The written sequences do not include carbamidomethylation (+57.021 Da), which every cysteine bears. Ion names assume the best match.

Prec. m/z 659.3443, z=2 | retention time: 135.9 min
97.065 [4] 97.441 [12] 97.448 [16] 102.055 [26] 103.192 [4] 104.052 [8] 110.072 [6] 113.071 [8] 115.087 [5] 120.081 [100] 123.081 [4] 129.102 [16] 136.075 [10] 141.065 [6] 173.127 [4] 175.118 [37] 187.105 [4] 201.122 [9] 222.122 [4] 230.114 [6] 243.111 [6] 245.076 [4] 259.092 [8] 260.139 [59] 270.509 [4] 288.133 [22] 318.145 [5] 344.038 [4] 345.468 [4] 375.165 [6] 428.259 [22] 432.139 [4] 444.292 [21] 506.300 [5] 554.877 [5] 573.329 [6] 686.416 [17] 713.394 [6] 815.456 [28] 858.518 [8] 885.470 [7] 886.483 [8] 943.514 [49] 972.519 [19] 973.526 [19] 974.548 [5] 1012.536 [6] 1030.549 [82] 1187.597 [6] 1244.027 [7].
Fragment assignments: 175.118 = y1, 444.292 = y4, 573.329 = y5, 686.416 = y6, 815.456 = y7, 943.514 = y9, 1030.549 = y10, 141.065 = b1, 288.133 = b2, 375.165 = b3, 1012.536 = y10-H2O, 113.071 = a1, 260.139 = a2, 102.055 = immonium E, 120.081 = immonium F
Rank 1: (+26)-NFSGAELEGLVR
Match confidence: 85%
Calculated mass: 1316.6725 Da; Share of listed intensity explained: 64%; Bond coverage: 8 of 11; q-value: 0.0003; Protein: Vesicle-fusing ATPase (Nsf, P46460); Residues: 435-446; Species: Mus musculus; Order taken from the database: G4-A5, G9-V11

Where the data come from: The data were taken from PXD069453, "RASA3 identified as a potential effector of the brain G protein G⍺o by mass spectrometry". Organism(s): Mus musculus. Protease: trypsin. Fragmentation by HCD; spectra measured on Q Exactive Plus.